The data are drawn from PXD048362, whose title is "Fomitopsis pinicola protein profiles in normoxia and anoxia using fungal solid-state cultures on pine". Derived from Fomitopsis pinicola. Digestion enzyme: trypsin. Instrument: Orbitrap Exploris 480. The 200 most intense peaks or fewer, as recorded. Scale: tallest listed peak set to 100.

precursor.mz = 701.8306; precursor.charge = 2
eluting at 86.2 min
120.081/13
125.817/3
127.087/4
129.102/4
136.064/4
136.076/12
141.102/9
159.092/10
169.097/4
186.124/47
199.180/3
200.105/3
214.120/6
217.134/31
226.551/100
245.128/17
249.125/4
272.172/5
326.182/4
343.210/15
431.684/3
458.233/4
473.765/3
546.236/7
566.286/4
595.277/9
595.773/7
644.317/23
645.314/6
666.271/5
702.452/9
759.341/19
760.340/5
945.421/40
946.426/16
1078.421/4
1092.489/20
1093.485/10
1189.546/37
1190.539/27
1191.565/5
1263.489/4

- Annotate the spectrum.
  186.12 a2, 945.42 b7, 1189.55 y9, 217.13 int(PF-CO), 1190.54 y9 isotope, 644.32 b5, 1092.49 y8, 759.34 b6, 245.13 int(PF), 946.43 b7 isotope, 343.21 y3, 120.08 imm F, 1093.49 y8 isotope, 159.09 imm W, 141.10 int(AP-CO), 595.28 y9²⁺, 546.24 int(PFWD), 214.12 b2, 760.34 b6 isotope, 272.17 y2, 169.10 int(AP), 458.23 b4, 326.18 y3-NH3

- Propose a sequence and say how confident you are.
  NVPFWDWDAPR
Probability: 99%

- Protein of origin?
  Isocitrate lyase (DAEQUDRAFT_698449, A0A165LMX5, Daedalea quercina), residues 351 to 361.

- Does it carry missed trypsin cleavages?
  None.

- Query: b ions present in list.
  b2, b4, b5, b6 and b7.

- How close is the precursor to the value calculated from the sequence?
  Compared with the calculated m/z (701.8306), the error amounts to 0.0 ppm.